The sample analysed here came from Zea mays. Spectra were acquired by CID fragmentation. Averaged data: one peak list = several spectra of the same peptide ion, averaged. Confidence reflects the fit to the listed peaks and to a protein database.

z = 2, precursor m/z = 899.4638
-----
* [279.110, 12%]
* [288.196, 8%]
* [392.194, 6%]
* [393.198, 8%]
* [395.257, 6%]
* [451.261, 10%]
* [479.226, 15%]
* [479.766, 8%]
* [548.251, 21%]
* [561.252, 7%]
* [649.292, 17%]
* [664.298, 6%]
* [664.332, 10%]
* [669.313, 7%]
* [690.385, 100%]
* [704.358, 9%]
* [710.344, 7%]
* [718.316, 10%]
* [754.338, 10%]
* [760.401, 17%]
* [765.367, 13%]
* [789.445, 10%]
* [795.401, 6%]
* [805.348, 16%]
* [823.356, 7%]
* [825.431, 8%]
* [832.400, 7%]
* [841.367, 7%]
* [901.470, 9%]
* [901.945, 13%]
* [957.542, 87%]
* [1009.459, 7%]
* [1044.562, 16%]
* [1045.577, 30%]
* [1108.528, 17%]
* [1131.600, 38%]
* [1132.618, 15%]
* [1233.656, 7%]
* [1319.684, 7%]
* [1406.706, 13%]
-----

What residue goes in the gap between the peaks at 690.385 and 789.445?
Between the peaks lies a gap of 99.060, matching valine (V), for which the residue mass is 99.068.

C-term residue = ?
The residue is arginine (R).

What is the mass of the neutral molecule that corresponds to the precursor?
It comes to 1796.913 Da, via (m/z − 1.00728) × 2.

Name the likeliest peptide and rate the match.
#1 MFISSTSSPAVPAAYLR, confident

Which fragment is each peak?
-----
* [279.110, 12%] [b2+]
* [288.196, 8%] [y2+]
* [392.194, 6%] [b3+]
* [393.198, 8%] [?]
* [395.257, 6%] [?]
* [451.261, 10%] [y3+]
* [479.226, 15%] [b4+]
* [479.766, 8%] [?]
* [548.251, 21%] [b5-H2O+]
* [561.252, 7%] [?]
* [649.292, 17%] [b6-H2O+]
* [664.298, 6%] [?]
* [664.332, 10%] [?]
* [669.313, 7%] [?]
* [690.385, 100%] [y6+]
* [704.358, 9%] [?]
* [710.344, 7%] [?]
* [718.316, 10%] [?]
* [754.338, 10%] [b7+]
* [760.401, 17%] [y15++]
* [765.367, 13%] [?]
* [789.445, 10%] [y7+]
* [795.401, 6%] [?]
* [805.348, 16%] [?]
* [823.356, 7%] [b8-H2O+]
* [825.431, 8%] [y16-NH3++]
* [832.400, 7%] [?]
* [841.367, 7%] [b8+]
* [901.470, 9%] [?]
* [901.945, 13%] [?]
* [957.542, 87%] [y9+]
* [1009.459, 7%] [b10+]
* [1044.562, 16%] [y10+]
* [1045.577, 30%] [?]
* [1108.528, 17%] [b11+]
* [1131.600, 38%] [y11+]
* [1132.618, 15%] [y11+ iso1]
* [1233.656, 7%] [?]
* [1319.684, 7%] [y13+]
* [1406.706, 13%] [y14+]
-----

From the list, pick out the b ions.
b2, b3, b4, b7, b8, b10 and b11.

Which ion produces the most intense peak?
m/z 690.385 represents y6+, namely the last 6 residues (PAAYLR), charge 1+.

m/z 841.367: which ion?
The signal at m/z 841.367 is annotated b8+: the first 8 residues (MFISSTSS), charge 1+.